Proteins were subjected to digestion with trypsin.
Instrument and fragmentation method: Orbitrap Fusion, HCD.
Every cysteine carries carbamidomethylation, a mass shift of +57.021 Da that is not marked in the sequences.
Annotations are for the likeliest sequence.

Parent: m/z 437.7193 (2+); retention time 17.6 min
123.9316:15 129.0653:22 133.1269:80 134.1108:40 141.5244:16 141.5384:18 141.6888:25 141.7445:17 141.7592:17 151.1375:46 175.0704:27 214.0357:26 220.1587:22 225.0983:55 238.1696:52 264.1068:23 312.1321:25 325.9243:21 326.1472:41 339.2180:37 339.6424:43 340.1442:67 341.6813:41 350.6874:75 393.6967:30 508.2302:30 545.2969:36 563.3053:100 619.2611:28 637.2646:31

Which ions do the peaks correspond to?
151.1375: y1+ +K(+4.03) | 238.1696: y2+ +S | 339.2180: y3+ +T | 563.3053: y5+ +SH | 350.6874: y6++ +H | 175.0704: b2+ +SS | 312.1321: b3+ +H | 637.2646: b6+ +SHT | 133.1269: y1-H2O+ | 134.1108: y1-NH3+ | 220.1587: y2-H2O+ | 545.2969: y5-H2O+ | 341.6813: y6-H2O++ | 619.2611: b6-H2O+ | 225.0983: SH internal | 326.1472: SHT internal

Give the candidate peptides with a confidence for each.
SSHSHTSK(+4.03)
Confidence: almost certain